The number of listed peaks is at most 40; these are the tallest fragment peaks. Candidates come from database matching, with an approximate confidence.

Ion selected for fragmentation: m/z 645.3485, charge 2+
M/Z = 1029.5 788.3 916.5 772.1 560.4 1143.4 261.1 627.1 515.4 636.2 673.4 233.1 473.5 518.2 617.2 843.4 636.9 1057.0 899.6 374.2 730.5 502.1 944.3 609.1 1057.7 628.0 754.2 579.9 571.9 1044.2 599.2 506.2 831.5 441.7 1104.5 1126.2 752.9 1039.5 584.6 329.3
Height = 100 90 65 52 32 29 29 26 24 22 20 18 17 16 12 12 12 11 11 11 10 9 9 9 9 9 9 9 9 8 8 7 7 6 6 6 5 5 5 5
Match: LFPEDAVATITL (confidence 0.90)
Modifications: none
Molecular formula: C60H96N12O19
Calculated mass: 1288.6915 Da
Error: -7.0 ppm
Intensity explained: 50%
From protein: Ribosome hibernation promoting factor (yvyD, A0A136WIR5)
Protein positions: 30-41
Organism: Anaerotignum neopropionicum
Specificity: one end was not made by the enzyme
Peak labels: y2 or a2 (233.1), b2 (261.1), y3-NH3 (329.3), y5 (518.2), y6-H2O (599.2), y6 (617.2), p-H2O^2 (636.2), b6 (673.4), b7 (772.1), b8 (843.4), a9 (916.5), b9 (944.3), y10 (1029.5), b10-H2O (1039.5), b10 (1057.7)

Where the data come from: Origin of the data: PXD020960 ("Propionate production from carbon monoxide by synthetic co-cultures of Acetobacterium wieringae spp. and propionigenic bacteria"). Species listed for the study: Acetobacterium wieringae and Anaerotignum neopropionicum DSM 3847. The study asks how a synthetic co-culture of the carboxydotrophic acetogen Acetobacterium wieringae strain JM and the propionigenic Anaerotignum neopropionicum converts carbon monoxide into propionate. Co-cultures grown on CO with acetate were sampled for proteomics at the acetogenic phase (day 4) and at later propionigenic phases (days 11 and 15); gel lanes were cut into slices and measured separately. Sample conditions: strain: Acetobacterium wieringae strain JM + Anaerotignum neopropionicum DSM 3847; material: cell pellet; treatment: carbon monoxide with 20 mM acetate; medium: basal medium with 1 mM formate, 0.1 g/L yeast extract, 20 mM acetate, CO/N2/CO2 (50:30:20) headspace; time: day 15; extract: SDS lysate, in-gel trypsin digest; fraction: gel slice 3. Proteins were proteolysed with trypsin. How were the spectra acquired? On LTQ Orbitrap, using CID. Fragment m/z values are accurate only to about 0.5.